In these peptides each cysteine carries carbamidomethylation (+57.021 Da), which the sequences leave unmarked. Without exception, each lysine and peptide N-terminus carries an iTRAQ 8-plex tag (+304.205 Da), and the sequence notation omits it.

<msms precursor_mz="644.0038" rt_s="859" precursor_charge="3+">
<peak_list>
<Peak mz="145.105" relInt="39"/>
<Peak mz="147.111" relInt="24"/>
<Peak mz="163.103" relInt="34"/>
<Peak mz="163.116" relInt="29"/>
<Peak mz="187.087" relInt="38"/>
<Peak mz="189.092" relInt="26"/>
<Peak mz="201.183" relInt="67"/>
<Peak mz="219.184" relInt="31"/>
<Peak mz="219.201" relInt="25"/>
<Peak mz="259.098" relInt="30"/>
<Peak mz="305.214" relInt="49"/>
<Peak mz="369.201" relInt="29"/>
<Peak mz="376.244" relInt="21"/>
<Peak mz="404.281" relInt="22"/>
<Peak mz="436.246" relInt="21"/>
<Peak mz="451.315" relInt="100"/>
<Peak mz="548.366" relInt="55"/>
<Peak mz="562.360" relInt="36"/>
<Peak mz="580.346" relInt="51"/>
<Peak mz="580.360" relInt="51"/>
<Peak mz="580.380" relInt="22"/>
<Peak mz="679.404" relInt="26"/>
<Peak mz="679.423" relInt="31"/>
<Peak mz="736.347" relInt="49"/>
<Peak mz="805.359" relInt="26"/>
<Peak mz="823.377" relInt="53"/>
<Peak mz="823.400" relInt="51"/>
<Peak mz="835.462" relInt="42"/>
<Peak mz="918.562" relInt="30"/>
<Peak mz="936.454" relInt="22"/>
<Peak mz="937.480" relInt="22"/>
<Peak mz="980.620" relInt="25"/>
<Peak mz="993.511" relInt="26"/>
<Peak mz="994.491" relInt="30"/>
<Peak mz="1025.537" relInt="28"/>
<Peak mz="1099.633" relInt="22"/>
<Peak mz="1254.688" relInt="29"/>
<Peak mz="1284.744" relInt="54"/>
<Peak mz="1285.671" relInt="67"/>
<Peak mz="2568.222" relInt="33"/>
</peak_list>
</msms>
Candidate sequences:
1) MANDSIGEEVEK | confident
Formula: C67[13C]14H136N20[15N]2O29S; Mass error: -4.1 ppm; Backbone bonds with an ion: 8 of 11
Annotation: y1 451.315, y2 580.360, b5 823.400, b4 736.347, y2-H2O 562.360, y3 679.423, b7 993.511, b6 936.454, b1 436.246

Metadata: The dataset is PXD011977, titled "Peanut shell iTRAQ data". The origin of the sample is Arachis hypogaea. Conditions of this sample: run type: fraction series; material: shell; extract: high-pH reversed-phase peptide fraction; itraq channels: mixed treatment conditions. The digesting enzyme was trypsin. The measurements were made on TripleTOF 5600.